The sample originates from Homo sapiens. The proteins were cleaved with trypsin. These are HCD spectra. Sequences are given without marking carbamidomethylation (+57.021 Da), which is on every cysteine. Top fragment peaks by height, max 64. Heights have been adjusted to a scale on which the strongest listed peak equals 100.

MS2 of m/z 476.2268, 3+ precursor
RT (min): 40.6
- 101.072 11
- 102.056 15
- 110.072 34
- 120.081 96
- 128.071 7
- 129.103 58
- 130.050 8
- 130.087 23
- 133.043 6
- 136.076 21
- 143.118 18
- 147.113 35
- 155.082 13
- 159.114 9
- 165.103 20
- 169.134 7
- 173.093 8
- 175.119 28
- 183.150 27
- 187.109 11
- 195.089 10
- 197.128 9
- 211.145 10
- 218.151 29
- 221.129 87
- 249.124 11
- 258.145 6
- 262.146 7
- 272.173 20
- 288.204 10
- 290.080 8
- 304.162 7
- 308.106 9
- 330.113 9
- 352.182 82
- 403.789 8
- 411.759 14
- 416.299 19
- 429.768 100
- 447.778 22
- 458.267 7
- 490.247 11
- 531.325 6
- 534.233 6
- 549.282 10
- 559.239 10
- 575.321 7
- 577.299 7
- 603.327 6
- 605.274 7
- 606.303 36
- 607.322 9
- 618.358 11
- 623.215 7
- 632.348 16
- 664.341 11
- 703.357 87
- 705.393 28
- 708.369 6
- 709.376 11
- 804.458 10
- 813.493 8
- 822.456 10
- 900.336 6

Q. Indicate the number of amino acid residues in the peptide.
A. Residue count: 12.

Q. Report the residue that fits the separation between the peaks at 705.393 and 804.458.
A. A difference of 99.065 is observed; it matches valine (V), residue mass 99.068.

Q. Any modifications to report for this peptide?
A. No modification to report.

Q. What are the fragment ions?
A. {"y1 +K": 147.113, "y3 +LR": 416.299, "y4 +D": 531.325, "y5 +S": 618.358, "y6 +S": 705.393, "y7 +V": 804.458, "b2 +FC": 308.106, "b5 +EAD": 623.215, "y1-H2O": 129.103, "y1-NH3": 130.087, "Imm-E": 102.056, "Imm-F": 120.081, "Imm-C(cam)": 133.043}

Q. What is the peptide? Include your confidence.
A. FCEADVSSDLRK - high

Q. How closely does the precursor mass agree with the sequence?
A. The calculated m/z comes out at 476.2259, for an error of +1.9 ppm.

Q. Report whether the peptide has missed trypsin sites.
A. The number of missed sites is 1: after R11.

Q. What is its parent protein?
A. Putative histone PARylation factor 1-like (A8MVJ9), residues 29 to 40 (other genes whose proteins hold it: 1).